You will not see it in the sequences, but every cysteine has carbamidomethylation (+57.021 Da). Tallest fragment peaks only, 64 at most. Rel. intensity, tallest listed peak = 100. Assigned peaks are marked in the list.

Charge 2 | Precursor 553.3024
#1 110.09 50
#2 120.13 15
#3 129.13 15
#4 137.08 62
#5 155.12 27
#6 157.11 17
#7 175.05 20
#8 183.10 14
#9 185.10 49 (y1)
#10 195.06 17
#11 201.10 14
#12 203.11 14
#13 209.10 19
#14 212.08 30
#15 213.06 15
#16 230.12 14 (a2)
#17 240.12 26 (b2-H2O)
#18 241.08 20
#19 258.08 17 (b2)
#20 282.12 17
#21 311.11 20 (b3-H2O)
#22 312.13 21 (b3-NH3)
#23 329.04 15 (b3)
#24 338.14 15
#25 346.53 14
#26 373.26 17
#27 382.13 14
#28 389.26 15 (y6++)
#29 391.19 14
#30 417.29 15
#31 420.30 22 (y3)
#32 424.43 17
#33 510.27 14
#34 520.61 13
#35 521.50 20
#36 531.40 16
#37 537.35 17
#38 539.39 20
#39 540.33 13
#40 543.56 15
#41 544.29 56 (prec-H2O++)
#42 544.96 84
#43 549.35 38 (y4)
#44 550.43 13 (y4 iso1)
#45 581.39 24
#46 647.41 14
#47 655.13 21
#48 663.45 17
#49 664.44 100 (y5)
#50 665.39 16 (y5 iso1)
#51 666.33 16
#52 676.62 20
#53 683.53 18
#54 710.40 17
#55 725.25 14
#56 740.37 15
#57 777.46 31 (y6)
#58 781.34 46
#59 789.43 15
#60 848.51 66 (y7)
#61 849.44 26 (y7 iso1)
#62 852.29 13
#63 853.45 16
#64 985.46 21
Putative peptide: QEAIDEVK(+8)R(+10)
Reliability: 0.99
Also possible: none
Modifications: a heavy SILAC label on K8 and a heavy SILAC label on R9; Formula: C33[13C]12H78N8[15N]6O17; Precursor mass error: +0.8 ppm; Share of listed intensity explained: 36%; From protein: Rab GTPase-binding effector protein 1 (RABEP1, Q15276); Location: 100-108; Measured neutral mass: 1104.590 Da; Residues the ladder does not order: Q1-E2, V7-K8

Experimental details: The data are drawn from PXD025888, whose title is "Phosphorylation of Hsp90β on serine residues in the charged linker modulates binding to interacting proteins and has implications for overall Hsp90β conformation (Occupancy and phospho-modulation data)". Source species: Homo sapiens. The measurements were made on Orbitrap Fusion. Fragment tolerance: 0.5 m/z.